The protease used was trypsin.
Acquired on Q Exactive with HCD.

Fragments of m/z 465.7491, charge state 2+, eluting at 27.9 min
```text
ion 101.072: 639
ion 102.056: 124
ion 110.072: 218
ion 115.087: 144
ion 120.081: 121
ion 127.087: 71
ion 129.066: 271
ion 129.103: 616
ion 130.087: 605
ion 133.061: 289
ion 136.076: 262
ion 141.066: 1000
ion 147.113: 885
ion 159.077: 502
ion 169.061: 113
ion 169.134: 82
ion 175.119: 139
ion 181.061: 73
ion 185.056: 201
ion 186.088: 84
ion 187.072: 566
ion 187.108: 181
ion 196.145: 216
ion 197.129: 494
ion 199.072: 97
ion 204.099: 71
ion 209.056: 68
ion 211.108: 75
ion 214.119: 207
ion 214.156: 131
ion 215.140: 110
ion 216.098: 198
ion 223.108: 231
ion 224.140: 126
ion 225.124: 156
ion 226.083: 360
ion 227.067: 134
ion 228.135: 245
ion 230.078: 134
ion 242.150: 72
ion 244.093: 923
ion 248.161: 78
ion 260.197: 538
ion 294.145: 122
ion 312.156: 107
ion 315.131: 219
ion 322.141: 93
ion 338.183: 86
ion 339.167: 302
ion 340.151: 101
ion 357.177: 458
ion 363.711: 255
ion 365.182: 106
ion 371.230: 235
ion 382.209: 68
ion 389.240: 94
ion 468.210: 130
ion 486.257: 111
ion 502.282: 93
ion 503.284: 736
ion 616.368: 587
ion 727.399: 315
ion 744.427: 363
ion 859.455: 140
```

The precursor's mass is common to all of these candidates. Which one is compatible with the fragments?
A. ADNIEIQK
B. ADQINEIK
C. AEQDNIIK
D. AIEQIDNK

Which one? B, ADQINEIK. Looking at matched b and y ions, we get 4 for A, 9 for B, 3 for C and 2 for D.

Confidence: confident, 99%
Explained peaks:
ion	m/z
imm Q	101.072
imm E	102.056
y_1-H2O	129.103
y_1-NH3	130.087
y_1	147.113
a_2	159.077
b_2-H2O	169.061
b_2	187.072
y_2	260.197
b_3	315.131
internal-DQI	357.177
y_6-H2O++	363.711
y_3-H2O	371.230
y_3	389.240
y_4-NH3	486.257
y_4	503.284
y_5	616.368
y_6-NH3	727.399
y_6	744.427
y_7	859.455